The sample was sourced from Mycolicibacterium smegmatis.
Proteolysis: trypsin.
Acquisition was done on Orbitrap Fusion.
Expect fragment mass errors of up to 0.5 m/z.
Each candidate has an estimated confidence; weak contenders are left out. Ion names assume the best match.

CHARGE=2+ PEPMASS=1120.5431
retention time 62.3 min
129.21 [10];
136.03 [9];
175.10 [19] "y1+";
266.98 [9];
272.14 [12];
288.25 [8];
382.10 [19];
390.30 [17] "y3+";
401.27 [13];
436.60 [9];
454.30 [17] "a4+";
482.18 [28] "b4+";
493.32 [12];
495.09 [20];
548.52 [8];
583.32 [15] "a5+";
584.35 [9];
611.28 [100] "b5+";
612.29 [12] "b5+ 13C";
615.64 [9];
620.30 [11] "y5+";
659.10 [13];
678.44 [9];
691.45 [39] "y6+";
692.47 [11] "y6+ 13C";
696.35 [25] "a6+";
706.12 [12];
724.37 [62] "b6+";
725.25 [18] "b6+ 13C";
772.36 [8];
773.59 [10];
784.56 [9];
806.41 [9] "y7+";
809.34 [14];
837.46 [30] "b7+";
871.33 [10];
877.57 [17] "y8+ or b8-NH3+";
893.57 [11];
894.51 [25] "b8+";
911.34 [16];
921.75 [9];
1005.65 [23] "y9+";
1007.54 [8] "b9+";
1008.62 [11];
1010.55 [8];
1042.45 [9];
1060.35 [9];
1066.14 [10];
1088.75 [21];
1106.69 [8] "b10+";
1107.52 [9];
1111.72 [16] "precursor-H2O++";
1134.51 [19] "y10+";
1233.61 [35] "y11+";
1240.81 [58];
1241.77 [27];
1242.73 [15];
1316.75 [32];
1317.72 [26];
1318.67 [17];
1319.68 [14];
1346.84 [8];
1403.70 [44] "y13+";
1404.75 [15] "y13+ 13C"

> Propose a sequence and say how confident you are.
  TQDHEIIGIVEQADATESQR, secure, 99%

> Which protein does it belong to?
Bifunctional protein GlmU (glmU, A0R3C7), residues 156 to 175.

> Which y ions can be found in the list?
y1, y3, y5, y6, y7, y9, y10, y11 and y13.

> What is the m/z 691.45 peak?
m/z 691.45, ion y6+, the last 6 residues (ATESQR), charge 1+.

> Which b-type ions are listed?
b4, b5, b6, b7, b8, b9 and b10.